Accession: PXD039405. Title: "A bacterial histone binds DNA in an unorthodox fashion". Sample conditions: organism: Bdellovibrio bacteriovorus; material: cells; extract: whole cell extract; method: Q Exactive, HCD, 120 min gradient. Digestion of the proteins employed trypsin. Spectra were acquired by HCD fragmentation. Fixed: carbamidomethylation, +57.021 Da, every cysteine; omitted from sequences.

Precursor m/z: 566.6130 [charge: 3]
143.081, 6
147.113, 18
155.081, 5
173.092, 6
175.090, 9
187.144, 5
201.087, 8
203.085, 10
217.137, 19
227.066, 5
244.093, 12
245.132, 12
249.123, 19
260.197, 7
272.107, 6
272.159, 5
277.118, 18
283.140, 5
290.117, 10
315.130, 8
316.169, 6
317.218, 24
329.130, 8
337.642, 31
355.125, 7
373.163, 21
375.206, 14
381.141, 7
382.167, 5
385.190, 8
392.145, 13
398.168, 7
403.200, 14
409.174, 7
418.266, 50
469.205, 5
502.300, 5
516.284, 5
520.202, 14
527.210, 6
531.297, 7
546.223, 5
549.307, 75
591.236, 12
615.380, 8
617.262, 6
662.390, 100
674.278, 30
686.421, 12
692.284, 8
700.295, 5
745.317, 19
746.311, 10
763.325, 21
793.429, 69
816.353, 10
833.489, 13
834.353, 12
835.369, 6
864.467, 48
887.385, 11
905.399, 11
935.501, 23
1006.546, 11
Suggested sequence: FEDQATAAAMLMTGIK, probability 99%
PTMs: none
Chemical formula: C73H120N18O24S2
Precursor error: +0.4 ppm
Explained intensity: 76%
Cleavages seen: 14 of 15
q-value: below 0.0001
Protein: ATP synthase subunit beta (atpD, Q6MGM7)
Residues: 122-137
Organism: Bdellovibrio bacteriovorus
Precursor neutral mass: 1696.817 Da
Peaks accounted for: 147.113: y1; 260.197: y2; 317.218: y3; 418.266: y4; 549.307: y5; 662.390: y6; 793.429: y7; 864.467: y8; 935.501: y9; 1006.546: y10; 277.118: b2; 392.145: b3; 520.202: b4; 591.236: b5; 692.284: b6; 763.325: b7; 905.399: b9; 531.297: y5-H2O; 674.278: b6-H2O; 745.317: b7-H2O; 816.353: b8-H2O; 887.385: b9-H2O; 249.123: a2; 143.081: int AA; 155.081: int AT-H2O; 173.092: int AT; 175.090: int AM-CO; 203.085: int AM; 217.137: int ML-CO; 244.093: int DQ; 245.132: int ML; 272.107: int MTG-H2O; 272.159: int TGI; 290.117: int MTG; 315.130: int DQA; 316.169: int AML; 403.200: int LMTG
Likely also present: EAVFALLVDR [z=2] - 201.087: b2; 502.300: y4; 615.380: y5; 686.421: y6; 833.489: y7